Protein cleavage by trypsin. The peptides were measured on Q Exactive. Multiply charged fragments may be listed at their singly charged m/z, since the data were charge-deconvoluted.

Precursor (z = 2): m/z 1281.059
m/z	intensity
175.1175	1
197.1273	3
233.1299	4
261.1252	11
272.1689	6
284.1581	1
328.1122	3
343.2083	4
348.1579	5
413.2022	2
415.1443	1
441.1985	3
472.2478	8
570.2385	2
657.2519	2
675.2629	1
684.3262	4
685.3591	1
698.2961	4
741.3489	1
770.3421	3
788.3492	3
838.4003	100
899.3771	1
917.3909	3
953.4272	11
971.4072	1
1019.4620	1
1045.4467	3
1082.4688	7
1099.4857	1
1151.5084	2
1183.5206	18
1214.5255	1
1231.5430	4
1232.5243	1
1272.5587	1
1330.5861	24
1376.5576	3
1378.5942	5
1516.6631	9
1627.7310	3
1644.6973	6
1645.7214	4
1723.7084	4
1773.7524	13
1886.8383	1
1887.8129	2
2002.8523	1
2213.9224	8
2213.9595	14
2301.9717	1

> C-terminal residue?
Arginine (R).

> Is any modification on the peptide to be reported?
Yes. Mods: oxidation on M1.

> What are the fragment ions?
| m/z | ion |
|---|---|
| 175.1175 | y1+ |
| 197.1273 | b2-CH4SO+ |
| 233.1299 | a2+ |
| 261.1252 | b2+ |
| 272.1689 | y2+ |
| 284.1581 | b3-CH4SO+ |
| 328.1122 | int. PDD |
| 343.2083 | y3+ |
| 348.1579 | b3+ |
| 413.2022 | int. LSPD |
| 415.1443 | int. SPDD |
| 441.1985 | int. PDDI |
| 472.2478 | y4+ |
| 570.2385 | int. PDDIE |
| 657.2519 | b6-H2O+ |
| 675.2629 | b6+ |
| 684.3262 | y6+ |
| 698.2961 | int. PDDIEQ |
| 741.3489 | y7+ |
| 770.3421 | b7-H2O+ |
| 788.3492 | b7+ |
| 838.4003 | y8+ |
| 899.3771 | b8-H2O+ |
| 917.3909 | b8+ |
| 953.4272 | y9+ |
| 1045.4467 | b9+ |
| 1082.4688 | y10+ |
| 1183.5206 | y11+ |
| 1231.5430 | b10+ |
| 1272.5587 | prec-NH3++ |
| 1330.5861 | y12+ |
| 1378.5942 | b11+ |
| 1516.6631 | y13+ |
| 1644.6973 | y14+ |
| 1723.7084 | b14+ |
| 1773.7524 | y15+ |
| 1886.8383 | y16+ |
| 2213.9595 | y19+ |

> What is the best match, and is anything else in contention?
M[Oxidation]LSPDDIEQWFTEDPGPDEAPR, 99%